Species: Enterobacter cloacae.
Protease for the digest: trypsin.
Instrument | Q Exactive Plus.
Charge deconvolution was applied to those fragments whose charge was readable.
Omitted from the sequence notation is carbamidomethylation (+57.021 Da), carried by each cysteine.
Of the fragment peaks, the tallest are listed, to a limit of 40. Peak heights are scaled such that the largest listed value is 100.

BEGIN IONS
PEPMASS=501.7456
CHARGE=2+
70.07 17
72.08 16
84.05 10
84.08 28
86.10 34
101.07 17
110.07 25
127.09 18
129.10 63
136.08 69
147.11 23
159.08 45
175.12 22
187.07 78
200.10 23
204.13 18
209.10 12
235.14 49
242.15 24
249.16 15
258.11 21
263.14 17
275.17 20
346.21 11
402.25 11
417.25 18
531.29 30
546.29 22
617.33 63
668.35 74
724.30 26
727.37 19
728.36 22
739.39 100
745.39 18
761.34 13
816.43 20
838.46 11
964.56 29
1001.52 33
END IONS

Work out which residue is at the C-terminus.
Lysine (K).

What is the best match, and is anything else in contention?
DAAQAEAAAGK (0.99)

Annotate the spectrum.
E-H2O immonium 84.05
K-NH3 immonium 84.08
Q immonium 101.07
y(1)-H2O 129.10
y(1) 147.11
a(2) 159.08
b(2) 187.07
AAG internal 200.10
y(2) 204.13
b(3) 258.11
y(3) 275.17
y(4) 346.21
y(5) 417.25
y(6) 546.29
y(7) 617.33
y(8)-H2O 727.37
y(8)-NH3 728.36
y(8) 745.39
y(9) 816.43

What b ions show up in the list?
b2 and b3.